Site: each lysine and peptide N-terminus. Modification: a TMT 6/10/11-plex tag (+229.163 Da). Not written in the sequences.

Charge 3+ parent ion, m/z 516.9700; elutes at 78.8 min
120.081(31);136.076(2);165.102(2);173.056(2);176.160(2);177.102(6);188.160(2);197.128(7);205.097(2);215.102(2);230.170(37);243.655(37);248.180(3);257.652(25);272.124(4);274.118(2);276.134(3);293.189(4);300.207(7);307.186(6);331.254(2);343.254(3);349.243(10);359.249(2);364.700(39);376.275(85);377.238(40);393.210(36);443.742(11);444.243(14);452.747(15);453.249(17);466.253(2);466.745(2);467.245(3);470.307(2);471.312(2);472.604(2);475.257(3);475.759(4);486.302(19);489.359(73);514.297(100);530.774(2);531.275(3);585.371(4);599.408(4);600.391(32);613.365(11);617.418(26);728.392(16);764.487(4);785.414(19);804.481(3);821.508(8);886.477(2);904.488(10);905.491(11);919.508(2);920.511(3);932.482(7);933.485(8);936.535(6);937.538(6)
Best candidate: FHVDGFQLK - firm
Monoisotopic mass: 1547.8866 Da | Mass error: +1.0 ppm | Matched intensity: 82%
Assignments: {"376.28": "y_1 +K", "489.36": "y_2 +L", "617.42": "y_3 +Q", "764.49": "y_4 +F", "821.51": "y_5 +G", "936.54": "y_6 +D", "377.24": "b_1 +F", "514.30": "b_2 +H", "257.65": "b_2(2+)", "613.37": "b_3 +V", "307.19": "b_3(2+)", "728.39": "b_4 +D", "364.70": "b_4(2+)", "785.41": "b_5 +G", "393.21": "b_5(2+)", "932.48": "b_6 +F", "466.75": "b_6(2+)", "530.77": "b_7(2+) +Q", "359.25": "y_1-17", "599.41": "y_3-18", "600.39": "y_3-17", "804.48": "y_5-17", "919.51": "y_6-17", "349.24": "a_1", "486.30": "a_2", "585.37": "a_3", "904.49": "a_6", "173.06": "internal DG", "177.10": "internal GF-28", "205.10": "internal GF", "215.10": "internal VD", "272.12": "internal VDG", "276.13": "internal FQ", "120.08": "immonium F", "230.17": "whole tag", "905.49": "a_6 13C", "933.49": "b_6 13C", "937.54": "y_6 13C"}

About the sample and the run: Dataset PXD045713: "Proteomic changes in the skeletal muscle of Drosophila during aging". The sample was sourced from Drosophila melanogaster. Sample details: run type: fraction series; strain: w1118; material: thorax (skeletal muscle), male; mixed conditions: age 1 week and 8 weeks; fraction: 7. Proteins were digested with trypsin. Acquisition details: instrument Orbitrap Fusion, fragmentation HCD.